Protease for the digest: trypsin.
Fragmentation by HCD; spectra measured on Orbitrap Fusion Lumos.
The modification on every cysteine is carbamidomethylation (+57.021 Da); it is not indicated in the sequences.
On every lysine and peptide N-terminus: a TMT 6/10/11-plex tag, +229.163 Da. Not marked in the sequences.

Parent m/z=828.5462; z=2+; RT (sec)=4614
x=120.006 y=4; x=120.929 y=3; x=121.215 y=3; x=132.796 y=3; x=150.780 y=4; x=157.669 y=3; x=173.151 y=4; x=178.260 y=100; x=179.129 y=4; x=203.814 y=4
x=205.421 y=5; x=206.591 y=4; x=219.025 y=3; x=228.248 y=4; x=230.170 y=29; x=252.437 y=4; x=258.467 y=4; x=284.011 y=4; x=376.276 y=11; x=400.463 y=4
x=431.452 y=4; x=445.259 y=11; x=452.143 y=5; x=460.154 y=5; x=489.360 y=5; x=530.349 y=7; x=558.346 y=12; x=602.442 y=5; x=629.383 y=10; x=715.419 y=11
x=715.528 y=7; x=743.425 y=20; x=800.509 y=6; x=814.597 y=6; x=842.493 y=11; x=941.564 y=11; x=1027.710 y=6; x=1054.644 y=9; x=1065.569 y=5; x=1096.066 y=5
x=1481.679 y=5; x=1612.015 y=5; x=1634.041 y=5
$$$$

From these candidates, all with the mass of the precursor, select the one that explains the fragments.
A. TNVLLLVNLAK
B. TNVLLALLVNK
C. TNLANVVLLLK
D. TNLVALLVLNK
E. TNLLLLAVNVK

Best fit: C
How many b and y ions match? 2 for A, 2 for B, 13 for C, 3 for D and 3 for E.

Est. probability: 99%
Peak annotations: 230.170 intact tag, 376.276 y1, 445.259 b2, 489.360 y2, 530.349 a3, 558.346 b3, 602.442 y3, 629.383 b4, 715.528 y4, 743.425 b5, 814.597 y5, 842.493 b6, 941.564 b7, 1027.710 y7, 1054.644 b8